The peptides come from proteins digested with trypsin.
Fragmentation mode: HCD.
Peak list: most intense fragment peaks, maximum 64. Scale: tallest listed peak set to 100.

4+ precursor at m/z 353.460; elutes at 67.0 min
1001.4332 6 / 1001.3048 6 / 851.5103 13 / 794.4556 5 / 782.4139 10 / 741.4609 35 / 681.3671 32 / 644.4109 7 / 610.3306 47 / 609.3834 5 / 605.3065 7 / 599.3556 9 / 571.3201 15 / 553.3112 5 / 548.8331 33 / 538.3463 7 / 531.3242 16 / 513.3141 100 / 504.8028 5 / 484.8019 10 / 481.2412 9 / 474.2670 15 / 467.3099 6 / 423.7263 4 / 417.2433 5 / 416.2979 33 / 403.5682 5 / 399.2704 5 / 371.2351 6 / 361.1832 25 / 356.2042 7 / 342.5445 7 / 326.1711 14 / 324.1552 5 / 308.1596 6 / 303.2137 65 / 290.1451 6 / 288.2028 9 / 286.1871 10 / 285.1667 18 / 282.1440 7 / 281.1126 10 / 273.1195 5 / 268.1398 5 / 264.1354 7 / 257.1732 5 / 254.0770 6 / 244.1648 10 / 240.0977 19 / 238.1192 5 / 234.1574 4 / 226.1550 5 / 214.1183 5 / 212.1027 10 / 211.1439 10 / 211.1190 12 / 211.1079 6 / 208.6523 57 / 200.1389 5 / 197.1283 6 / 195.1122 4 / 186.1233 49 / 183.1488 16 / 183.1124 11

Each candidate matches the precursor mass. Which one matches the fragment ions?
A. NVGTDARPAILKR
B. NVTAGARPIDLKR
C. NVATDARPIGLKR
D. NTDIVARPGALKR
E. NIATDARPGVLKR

Answer: B
Counting the matched b and y ions gives 5 for A, 13 for B, 7 for C, 3 for D and 3 for E.

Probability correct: 99%
Fragment matches: {"internal PI-CO": 183.1488, "a2": 186.1233, "y3-NH3++": 200.1389, "y3++": 208.6523, "internal PI": 211.1439, "b2": 214.1183, "internal GAR": 285.1667, "y2-NH3": 286.1871, "y2": 303.2137, "internal PID": 326.1711, "y9+++": 342.5445, "internal AGAR": 356.2042, "y6++": 371.2351, "y3-NH3": 399.2704, "y3": 416.2979, "y8++": 484.8019, "y9-NH3++": 504.8028, "y9++": 513.3141, "y4": 531.3242, "y10++": 548.8331, "y11++": 599.3556, "y5": 644.4109, "y6": 741.4609}